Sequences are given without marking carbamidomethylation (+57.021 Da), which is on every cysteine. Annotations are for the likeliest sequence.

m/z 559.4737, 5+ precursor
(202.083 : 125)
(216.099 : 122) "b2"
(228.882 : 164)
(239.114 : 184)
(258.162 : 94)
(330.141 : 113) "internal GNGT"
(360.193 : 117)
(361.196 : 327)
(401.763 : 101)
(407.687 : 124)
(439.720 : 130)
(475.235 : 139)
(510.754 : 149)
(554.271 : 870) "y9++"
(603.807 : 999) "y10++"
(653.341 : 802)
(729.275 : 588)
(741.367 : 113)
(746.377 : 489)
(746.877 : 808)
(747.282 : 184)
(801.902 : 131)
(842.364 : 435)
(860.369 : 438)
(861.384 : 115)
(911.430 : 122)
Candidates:
1. TNLGQAVSNCGNGTRGVWFPRGAAM(ox)R	60%
Neutral mass: 2792.332 Da

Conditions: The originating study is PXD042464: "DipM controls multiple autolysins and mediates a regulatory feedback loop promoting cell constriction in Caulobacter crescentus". In terms of species, the sample is from Caulobacter vibrioides. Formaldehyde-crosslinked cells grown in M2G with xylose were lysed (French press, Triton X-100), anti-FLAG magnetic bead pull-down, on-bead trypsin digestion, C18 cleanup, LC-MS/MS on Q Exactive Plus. Sample details: strain: NA1000 derivative; material: cells; extract: anti-FLAG co-immunoprecipitation after formaldehyde crosslinking. Proteins were cut into peptides with trypsin. MS/MS on Q Exactive Plus, fragmentation by HCD.